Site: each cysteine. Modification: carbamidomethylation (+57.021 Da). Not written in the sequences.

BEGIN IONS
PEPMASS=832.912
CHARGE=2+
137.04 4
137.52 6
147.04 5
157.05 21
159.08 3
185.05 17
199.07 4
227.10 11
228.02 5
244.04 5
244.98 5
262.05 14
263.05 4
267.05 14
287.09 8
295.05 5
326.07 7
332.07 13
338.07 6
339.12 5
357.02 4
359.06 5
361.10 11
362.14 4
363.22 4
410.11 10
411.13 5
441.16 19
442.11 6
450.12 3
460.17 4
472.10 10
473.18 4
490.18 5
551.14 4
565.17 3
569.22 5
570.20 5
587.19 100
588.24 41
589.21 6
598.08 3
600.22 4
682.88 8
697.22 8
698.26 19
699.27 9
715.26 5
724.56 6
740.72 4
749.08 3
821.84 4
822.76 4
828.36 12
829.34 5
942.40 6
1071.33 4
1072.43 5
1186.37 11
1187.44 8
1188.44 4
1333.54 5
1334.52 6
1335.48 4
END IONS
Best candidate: ALFFDENLQPEVDK
Confidence: very high
Competing matches: none
Matched intensity: 60%; Cleavages seen: 11 of 13; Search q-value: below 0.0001; Observed mass: 1663.809 Da
Ions assigned:
147.04,y1
157.05,a2
185.05,b2
244.04,y2-18
262.05,y2
332.07,b3
361.10,y3
362.14,y3+i
472.10,y4-18 or y8(2+)
490.18,y4
569.22,y5-18
587.19,y5
588.24,y5+i
697.22,y6-18
698.26,y6-17
699.27,y6-17+i
715.26,y6
740.72,y12(2+)
828.36,y7
829.34,y7+i
942.40,y8
1186.37,y10
1187.44,y10+i
1333.54,y11

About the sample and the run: Species of origin: Trichodesmium erythraeum IMS101. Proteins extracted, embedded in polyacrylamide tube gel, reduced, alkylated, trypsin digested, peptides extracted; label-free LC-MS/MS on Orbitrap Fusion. The digesting enzyme was trypsin. Data were collected on Orbitrap Fusion. Fragment masses are of low resolution, good to about 0.5 m/z.